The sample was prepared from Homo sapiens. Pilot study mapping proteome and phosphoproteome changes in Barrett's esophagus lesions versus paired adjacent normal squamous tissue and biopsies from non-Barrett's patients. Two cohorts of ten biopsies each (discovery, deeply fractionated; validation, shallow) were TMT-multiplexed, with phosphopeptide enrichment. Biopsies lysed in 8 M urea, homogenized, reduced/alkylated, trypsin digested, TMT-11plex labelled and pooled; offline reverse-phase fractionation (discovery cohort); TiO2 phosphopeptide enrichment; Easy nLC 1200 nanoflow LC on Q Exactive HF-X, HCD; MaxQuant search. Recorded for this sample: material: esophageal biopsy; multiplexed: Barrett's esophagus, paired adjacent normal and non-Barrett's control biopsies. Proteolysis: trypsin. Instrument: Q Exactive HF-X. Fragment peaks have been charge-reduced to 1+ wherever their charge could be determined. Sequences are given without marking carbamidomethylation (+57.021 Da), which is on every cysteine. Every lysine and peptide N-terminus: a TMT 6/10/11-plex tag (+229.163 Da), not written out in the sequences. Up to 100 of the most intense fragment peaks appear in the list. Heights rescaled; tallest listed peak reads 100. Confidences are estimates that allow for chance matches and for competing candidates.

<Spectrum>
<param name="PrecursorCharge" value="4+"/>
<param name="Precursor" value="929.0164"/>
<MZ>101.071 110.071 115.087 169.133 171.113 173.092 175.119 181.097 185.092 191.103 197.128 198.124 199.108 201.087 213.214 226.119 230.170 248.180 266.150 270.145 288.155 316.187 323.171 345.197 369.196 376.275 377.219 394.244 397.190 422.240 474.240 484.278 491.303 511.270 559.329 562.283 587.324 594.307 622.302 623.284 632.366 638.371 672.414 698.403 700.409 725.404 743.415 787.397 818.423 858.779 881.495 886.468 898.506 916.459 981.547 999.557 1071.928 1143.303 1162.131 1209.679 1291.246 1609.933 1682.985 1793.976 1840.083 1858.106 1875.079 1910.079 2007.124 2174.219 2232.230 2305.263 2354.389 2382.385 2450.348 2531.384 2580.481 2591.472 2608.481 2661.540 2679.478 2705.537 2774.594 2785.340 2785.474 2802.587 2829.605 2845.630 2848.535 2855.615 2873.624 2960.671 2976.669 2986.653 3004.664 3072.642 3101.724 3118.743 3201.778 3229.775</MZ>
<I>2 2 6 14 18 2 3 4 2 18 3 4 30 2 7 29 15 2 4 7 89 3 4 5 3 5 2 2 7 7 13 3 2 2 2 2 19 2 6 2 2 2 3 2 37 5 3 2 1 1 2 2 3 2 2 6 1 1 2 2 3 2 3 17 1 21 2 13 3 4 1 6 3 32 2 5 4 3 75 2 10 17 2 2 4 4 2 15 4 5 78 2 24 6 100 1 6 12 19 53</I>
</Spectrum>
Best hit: DEILPTTPISEQKGGKPEPPAMPQPVPTA, 0.99
Modifications: only the fixed ones | Monoisotopic mass: 3712.0366 Da | Precursor error: -0.0 ppm | Share of listed intensity explained: 80% | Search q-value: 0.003 | Precursor neutral mass: 3712.036 Da | Order taken from the database: P5-T6, P8-K16, P17-E18, P25-V26, T28-A29
Fragment ions:
101.071	imm Q
169.133	int PV-CO
171.113	int PT-CO
173.092	y2-H2O
181.097	int PT-H2O
191.103	y2
197.128	int PV
198.124	int PQ-CO
199.108	int PT
226.119	int PQ
230.170	cleaved tag
266.150	int PPA
270.145	y3-H2O
288.155	y3
323.171	int PQP
345.197	b1
397.190	int PPAM
422.240	int PQPV
474.240	b2
484.278	y5
559.329	a3
587.324	b3
622.302	int PPAMPQ
623.284	int PEPPAM
672.414	a4
700.409	b4
898.506	b6
981.547	b7-H2O
999.557	b7
2007.124	b15-H2O
2354.389	a16
2382.385	b16
2580.481	a18
2591.472	b18-NH3
2608.481	b18
2705.537	b19
2774.594	a20
2802.587	b20
2845.630	a21
2855.615	b21-H2O
2873.624	b21
2976.669	a22
2986.653	b22-H2O
3004.664	b22
3101.724	b23
3201.778	a24
3229.775	b24